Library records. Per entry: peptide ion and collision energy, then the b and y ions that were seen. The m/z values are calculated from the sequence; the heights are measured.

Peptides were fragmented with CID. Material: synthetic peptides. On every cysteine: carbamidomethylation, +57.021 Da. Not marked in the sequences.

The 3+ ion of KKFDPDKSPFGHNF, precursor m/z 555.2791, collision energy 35
166.086 30 y1
257.197 40 b2
280.129 80 y2
311.143 20 y5(2+)
359.669 190 y6(2+)
366.190 20 b6(2+)
403.185 170 y7(2+)
404.266 30 b3
417.188 30 y3
430.237 240 b7(2+)
467.233 200 y8(2+)
473.753 250 b8(2+)
474.210 200 y4
519.293 999 b4
522.280 40 b9(2+)
524.746 20 y9(2+)
573.272 909 y10(2+)
595.814 40 b10(2+)
621.278 90 y5
624.325 30 b11(2+)
630.786 40 y11(2+)
692.854 180 b12(2+)
704.320 240 y12(2+)
718.331 470 y6
731.372 200 b6
749.875 50 b13(2+)
768.367 669 y13(2+)
805.363 230 y7
859.467 180 b7
933.458 30 y8
946.499 50 b8
1145.537 20 y10

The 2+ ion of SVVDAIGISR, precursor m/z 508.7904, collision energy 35
175.119 43 y1
187.108 314 b2
262.151 328 y2
286.176 157 b3
375.235 214 y3
401.203 114 b4
415.740 442 y8(2+)
432.257 999 y4
465.274 157 y9(2+)
472.240 328 b5
545.341 371 y5
585.324 457 b6
616.378 157 y6
642.346 143 b7
731.405 500 y7
755.430 271 b8
830.473 928 y8
842.462 57 b9

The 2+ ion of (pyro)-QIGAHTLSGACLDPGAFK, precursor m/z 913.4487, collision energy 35
294.181 20 y2
365.218 10 y3
422.240 20 y4
490.241 60 b5
519.293 839 y5
591.289 60 b6
634.320 40 y6
704.373 60 b7
731.343 10 b15(2+)
737.361 40 y14(2+)
747.404 20 y7
791.405 50 b8
801.391 20 y16(2+)
840.396 10 b17(2+)
848.426 30 b9
919.463 30 b10
978.471 20 y9
1035.493 80 y10
1079.494 30 b11
1122.525 160 y11
1192.578 50 b12
1235.609 80 y12
1307.605 999 b13
1336.657 80 y13
1532.716 30 b16
1679.785 20 b17